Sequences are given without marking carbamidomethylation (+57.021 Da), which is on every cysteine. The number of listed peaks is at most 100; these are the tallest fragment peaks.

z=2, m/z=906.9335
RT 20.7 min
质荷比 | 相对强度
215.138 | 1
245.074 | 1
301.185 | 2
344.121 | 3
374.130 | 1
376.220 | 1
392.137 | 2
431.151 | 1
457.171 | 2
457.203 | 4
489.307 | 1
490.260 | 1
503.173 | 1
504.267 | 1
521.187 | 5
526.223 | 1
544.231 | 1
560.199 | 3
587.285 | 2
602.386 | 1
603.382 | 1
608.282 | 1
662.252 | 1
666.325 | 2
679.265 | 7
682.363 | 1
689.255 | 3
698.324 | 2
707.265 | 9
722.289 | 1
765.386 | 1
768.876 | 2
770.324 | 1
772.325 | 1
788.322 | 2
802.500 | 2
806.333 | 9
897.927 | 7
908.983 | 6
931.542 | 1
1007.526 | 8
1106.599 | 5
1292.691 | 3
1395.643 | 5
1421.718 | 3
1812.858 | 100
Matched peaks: 301.185 is y3, 374.130 is b3-H2O, 503.173 is b4-H2O, 504.267 is y9 2+, 521.187 is b4, 608.282 is internal PEHML, 679.265 is a5, 682.363 is y6, 689.255 is b5-H2O, 707.265 is b5, 768.876 is y13 2+, 788.322 is b6-H2O, 806.333 is b6, 897.927 is precursor-H2O 2+, 1007.526 is y9, 1106.599 is y10, 1292.691 is y11, 1421.718 is y12, 1812.858 is precursor
Peptide call: EFDEWVVPEHMLGPK
Est. probability: 99%
Could also be: none
PTMs: none
Elemental formula: C84H121N19O24S
Monoisotopic mass: 1811.8553 Da
Mass error: -1.5 ppm
Intensity explained: 77%
Bonds covered: 7 of 14
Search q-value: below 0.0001
Protein's organism: Saccharomyces cerevisiae
Measured neutral mass: 1811.852 Da

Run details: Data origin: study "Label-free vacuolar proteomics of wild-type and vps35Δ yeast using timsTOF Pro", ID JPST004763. This one is from Saccharomyces cerevisiae. Proteins were digested with trypsin. Tandem mass spectra were obtained on timsTOF Pro.